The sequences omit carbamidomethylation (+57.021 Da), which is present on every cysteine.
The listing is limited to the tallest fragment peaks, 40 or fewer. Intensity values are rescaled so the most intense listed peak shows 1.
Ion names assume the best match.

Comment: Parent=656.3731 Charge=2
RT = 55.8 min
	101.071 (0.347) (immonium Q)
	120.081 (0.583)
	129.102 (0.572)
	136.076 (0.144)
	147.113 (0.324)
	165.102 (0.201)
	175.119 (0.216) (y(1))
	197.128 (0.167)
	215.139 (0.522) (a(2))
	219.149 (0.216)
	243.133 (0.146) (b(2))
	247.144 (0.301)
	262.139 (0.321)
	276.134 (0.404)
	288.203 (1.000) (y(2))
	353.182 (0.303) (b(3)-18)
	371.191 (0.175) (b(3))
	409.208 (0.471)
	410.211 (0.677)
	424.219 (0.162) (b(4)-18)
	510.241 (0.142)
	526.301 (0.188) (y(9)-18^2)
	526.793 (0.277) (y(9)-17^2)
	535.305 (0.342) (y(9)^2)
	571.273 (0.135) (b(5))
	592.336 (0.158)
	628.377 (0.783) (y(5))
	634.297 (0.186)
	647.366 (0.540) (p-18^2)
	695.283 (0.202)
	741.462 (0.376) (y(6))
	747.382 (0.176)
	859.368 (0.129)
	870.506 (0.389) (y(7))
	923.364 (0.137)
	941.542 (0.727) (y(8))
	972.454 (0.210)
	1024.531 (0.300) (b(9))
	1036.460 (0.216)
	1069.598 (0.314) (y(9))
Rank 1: EIQAELPKDLR (90%)
Mods: none
Theoretical neutral mass: 1310.7194 Da
Neutral mass: 1310.732 Da
Residues the ladder does not order: E1-I2, P7-D9

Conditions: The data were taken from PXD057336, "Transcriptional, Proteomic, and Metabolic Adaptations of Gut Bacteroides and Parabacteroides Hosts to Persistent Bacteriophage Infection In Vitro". Proteins were proteolysed with trypsin. Measured on Orbitrap Exploris 480 (HCD).